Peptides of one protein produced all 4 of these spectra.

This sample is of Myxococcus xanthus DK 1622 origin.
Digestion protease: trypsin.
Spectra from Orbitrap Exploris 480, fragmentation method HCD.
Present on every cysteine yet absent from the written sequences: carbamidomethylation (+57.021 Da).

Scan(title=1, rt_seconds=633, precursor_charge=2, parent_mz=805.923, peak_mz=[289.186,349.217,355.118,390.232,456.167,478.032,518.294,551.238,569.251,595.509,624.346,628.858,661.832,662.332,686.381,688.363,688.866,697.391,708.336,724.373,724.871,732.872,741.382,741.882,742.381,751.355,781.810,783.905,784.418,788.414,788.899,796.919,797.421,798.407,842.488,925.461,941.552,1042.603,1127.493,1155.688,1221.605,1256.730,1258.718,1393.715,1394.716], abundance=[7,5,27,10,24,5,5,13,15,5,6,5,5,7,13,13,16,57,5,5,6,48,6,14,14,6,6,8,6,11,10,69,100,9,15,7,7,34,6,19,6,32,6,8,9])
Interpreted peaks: 289.186 (y3); 390.232 (y4); 518.294 (y6); 686.381 (y8); 842.488 (y9); 941.552 (y10); 1042.603 (y11); 1155.688 (y12); 1256.730 (y13); 628.858 (y13^2+); 697.391 (y14^2+); 355.118 (b3); 456.167 (b4); 569.251 (b5); 925.461 (b8); 1221.605 (b12); 661.832 (b13^2+); 1393.715 (b14); 732.872 (b15^2+); 551.238 (b5-H2O); 751.355 (b7-H2O); 724.373 (b15-NH3^2+); 796.919 (p-H2O^2+); 797.421 (p-NH3^2+); 662.332 (b13^2+ isotope); 724.871 (b15-NH3^2+ isotope); 1394.716 (b14 isotope)
Possible identities:
  CGHTITVRPAGATAAK | 99%

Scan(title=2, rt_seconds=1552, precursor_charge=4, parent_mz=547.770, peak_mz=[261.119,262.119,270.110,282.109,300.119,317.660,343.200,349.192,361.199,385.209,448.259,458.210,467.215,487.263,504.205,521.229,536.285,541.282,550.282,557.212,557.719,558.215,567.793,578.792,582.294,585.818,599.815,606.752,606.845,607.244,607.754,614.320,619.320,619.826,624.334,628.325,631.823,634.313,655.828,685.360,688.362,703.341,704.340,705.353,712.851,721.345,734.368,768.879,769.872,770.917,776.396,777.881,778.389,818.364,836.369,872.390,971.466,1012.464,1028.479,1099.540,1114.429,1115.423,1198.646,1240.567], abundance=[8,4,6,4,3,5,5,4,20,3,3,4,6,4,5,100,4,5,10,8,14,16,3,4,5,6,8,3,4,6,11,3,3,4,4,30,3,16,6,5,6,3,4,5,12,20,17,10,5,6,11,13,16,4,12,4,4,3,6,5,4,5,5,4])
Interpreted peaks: 361.199 (y2); 521.229 (y3); 261.119 (y3^2+); 634.313 (y4); 317.660 (y4^2+); 721.345 (y5); 836.369 (y6); 467.215 (y7^2+); 343.200 (b3); 550.282 (b9^2+); 599.815 (b10^2+); 628.325 (b11^2+); 734.368 (b13^2+); 777.881 (b14^2+); 504.205 (y3-NH3); 703.341 (y5-H2O); 818.364 (y6-H2O); 458.210 (y7-H2O^2+); 619.320 (b11-H2O^2+); 768.879 (b14-H2O^2+); 270.110 (int. GPD); 282.109 (int. PDS-H2O); 300.119 (int. PDS); 619.826 (b11-H2O^2+ isotope); 778.389 (b14^2+ isotope)
Possible identities:
  VKDLWDRGEVGPDSLCWR | 99%

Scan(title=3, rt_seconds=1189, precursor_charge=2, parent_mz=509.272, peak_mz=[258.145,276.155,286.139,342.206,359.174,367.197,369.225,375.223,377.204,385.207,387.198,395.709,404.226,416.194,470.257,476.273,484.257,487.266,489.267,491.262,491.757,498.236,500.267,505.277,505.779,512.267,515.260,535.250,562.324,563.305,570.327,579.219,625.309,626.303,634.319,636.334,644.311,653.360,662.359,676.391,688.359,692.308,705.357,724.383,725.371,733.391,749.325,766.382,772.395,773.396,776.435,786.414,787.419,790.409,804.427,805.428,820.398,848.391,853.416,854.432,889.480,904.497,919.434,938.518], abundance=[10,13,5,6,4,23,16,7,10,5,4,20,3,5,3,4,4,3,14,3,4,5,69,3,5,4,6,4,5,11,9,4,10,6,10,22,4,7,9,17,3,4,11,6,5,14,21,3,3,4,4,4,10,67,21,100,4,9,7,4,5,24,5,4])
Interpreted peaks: 276.155 (y2); 375.223 (y3); 489.267 (y4); 636.334 (y5); 733.391 (y6); 367.197 (y6^2+); 790.409 (y7); 395.709 (y7^2+); 889.480 (y8); 258.145 (y2-H2O); 772.395 (y7-H2O); 387.198 (y7-NH3^2+); 625.309 (b6-H2O); 724.383 (b7-H2O); 853.416 (b8-H2O); 500.267 (p-H2O^2+); 359.174 (int. PFN); 416.194 (int. GPFN)
Possible identities:
  QVGPFNVEK | 99%

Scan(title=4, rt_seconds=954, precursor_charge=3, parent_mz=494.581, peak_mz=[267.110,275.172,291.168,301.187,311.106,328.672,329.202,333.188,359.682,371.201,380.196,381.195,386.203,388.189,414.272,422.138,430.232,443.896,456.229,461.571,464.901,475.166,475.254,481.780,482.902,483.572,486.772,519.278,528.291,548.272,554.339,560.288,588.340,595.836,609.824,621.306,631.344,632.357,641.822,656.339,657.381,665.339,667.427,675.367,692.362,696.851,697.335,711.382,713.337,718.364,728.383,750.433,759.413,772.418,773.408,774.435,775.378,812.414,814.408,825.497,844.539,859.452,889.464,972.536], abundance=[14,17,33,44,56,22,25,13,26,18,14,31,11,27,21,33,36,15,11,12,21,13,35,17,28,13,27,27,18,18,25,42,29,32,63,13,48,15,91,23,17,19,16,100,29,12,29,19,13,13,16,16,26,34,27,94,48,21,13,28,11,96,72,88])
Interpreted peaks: 301.187 (y3); 414.272 (y4); 329.202 (y6^2+); 772.418 (y7); 859.452 (y8); 430.232 (y8^2+); 972.536 (y9); 486.772 (y9^2+); 560.288 (y10^2+); 641.822 (y11^2+); 528.291 (y10-CH4SO^2+); 609.824 (y11-CH4SO^2+); 696.851 (y12-H2O^2+); 697.335 (y12-NH3^2+)
Possible identities:
  AQYM(+15.99)ISDDKIGPK | 99%

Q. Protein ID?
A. Adventurous gliding motility protein AgmX (agmX, Q1D2V2).

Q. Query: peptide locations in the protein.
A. AQYMISDDKIGPK (10-22), CGHTITVRPAGATAAK (31-46), QVGPFNVEK (160-168), VKDLWDRGEVGPDSLCWR (169-186).

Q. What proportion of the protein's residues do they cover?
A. 56 of 674 residues; coverage 8%.